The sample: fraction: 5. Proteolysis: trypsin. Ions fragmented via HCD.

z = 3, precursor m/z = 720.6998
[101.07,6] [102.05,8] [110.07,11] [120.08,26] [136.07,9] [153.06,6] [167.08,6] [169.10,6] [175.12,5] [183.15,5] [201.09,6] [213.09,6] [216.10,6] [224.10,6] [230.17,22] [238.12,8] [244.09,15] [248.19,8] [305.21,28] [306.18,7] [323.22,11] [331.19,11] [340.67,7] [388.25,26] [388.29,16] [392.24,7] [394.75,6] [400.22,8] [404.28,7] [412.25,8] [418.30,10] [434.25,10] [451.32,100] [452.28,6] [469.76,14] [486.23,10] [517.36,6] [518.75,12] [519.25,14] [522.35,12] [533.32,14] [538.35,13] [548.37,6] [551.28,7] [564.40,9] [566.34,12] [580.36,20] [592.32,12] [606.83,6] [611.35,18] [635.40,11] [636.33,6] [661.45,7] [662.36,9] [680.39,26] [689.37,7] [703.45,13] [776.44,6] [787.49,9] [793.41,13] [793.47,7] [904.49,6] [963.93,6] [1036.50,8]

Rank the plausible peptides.
(tmtpro)-T(ph)PPLQDMAELNDK(tmtpro) - 99%

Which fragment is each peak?
101.07 imm Q, 102.05 imm E, 305.21 tag ion, 451.32 y(1), 486.23 b(1), 551.28 PPLQD internal, 566.34 y(2), 680.39 y(3), 776.44 y(4)-NH3, 793.41 b(4), 793.47 y(4), 1036.50 b(6)

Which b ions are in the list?
b1, b4 and b6.

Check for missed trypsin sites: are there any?
Missed sites: 0.

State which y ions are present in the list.
y1, y2, y3 and y4.

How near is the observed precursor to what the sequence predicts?
Taking 720.7016 as the calculated m/z, the error equals -2.5 ppm.